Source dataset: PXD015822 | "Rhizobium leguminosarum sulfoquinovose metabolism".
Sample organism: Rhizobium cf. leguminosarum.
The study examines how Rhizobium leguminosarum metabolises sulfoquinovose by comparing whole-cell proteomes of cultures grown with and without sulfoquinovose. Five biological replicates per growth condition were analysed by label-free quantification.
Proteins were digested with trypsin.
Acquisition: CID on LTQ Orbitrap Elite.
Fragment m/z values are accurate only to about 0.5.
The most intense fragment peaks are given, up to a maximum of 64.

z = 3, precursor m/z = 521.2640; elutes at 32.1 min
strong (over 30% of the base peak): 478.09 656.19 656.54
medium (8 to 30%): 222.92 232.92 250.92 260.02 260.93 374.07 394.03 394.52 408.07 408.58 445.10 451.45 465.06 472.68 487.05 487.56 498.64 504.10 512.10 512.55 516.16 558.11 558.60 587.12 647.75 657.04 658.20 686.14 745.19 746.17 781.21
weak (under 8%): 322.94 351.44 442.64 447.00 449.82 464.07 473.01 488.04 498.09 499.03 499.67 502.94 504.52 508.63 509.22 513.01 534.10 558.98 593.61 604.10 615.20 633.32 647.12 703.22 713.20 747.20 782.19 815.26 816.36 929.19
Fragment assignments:
374.07	b7^2+
408.07	y7^2+
465.06	y8^2+
472.68	b13^3+
558.60	y10^2+
633.32	b6
656.19	y12^2+
686.14	y6
815.26	y7
Sequence: HIPVSVNEDMVGHK, probability 0.99
PTMs: none | Molecular formula: C67H108N20O21S | Calculated mass: 1560.7719 Da | Precursor mass error: -1.1 ppm | Intensity explained: 24% | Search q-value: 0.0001 | Protein: Small ribosomal subunit protein uS19 (rpsS, B5ZYT9) | Position in protein: 57-70 | Measured neutral mass: 1560.770 Da | Order not fixed by the main ion series: H1-I2, P3-V4, S5-V6, D9-H13